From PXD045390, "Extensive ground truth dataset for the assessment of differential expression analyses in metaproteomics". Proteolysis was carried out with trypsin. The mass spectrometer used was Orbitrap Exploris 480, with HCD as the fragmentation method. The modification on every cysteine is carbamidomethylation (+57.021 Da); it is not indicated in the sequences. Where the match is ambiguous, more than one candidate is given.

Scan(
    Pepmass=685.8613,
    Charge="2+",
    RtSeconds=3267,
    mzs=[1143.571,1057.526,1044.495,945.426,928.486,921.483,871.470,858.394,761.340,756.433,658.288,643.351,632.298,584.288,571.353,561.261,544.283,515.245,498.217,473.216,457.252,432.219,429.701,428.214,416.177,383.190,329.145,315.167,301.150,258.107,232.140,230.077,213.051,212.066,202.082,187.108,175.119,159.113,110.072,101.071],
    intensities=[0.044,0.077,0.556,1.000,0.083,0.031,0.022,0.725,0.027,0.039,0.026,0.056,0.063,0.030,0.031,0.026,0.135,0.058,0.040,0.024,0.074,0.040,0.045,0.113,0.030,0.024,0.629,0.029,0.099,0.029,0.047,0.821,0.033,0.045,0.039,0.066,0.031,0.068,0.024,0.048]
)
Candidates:
#1 ALHQALTFANER (confidence 60%)
Neutral mass: 1369.708 Da
Fragment assignments: y1+ = 175.119, y8+ = 921.483, Q immonium = 101.071, H immonium = 110.072
Probable co-eluting peptide: DNVVSPEAEAEGR [z=2] - b2+ = 230.077, y2+ = 232.140, b3+ = 329.145, b4+ = 428.214, y4+ = 432.219, b5+ = 515.245, y5+ = 561.261, y6+ = 632.298, y7+ = 761.340, y8+ = 858.394, y9+ = 945.426, y10+ = 1044.495, y11+ = 1143.571